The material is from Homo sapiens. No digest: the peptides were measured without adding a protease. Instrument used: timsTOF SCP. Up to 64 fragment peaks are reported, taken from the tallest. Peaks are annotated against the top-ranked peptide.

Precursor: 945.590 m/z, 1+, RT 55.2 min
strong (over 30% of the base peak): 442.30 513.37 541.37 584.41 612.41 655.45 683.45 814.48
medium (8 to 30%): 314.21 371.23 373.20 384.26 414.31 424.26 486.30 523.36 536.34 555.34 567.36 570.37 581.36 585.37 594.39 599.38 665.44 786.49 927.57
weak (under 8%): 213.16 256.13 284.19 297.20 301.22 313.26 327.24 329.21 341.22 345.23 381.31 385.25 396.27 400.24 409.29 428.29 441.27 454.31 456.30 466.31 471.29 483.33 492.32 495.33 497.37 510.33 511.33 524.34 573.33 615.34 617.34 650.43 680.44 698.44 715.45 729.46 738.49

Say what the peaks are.
329.21: b3 +KLS
442.30: b4 +L
541.37: b5 +V
612.41: b6 +A
683.45: b7 +A
814.48: b8 +M
523.36: b5-H2O
524.34: b5-NH3
594.39: b6-H2O
665.44: b7-H2O
301.22: a3
414.31: a4
513.37: a5
584.41: a6
655.45: a7
786.49: a8
927.57: parent-H2O
213.16: int(LV)
284.19: int(LVA)
314.21: int(LSL)
371.23: int(SLVA)

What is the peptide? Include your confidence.
KLSLVAAML
Certainty: 99%

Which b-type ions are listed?
b3, b4, b5, b6, b7 and b8.

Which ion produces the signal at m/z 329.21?
m/z 329.21 is labelled b3, which refers to the first 3 residues (KLS), charge 1+.

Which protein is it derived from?
Endoplasmic reticulum chaperone BiP (HSPA5, P11021), residues 2 to 10.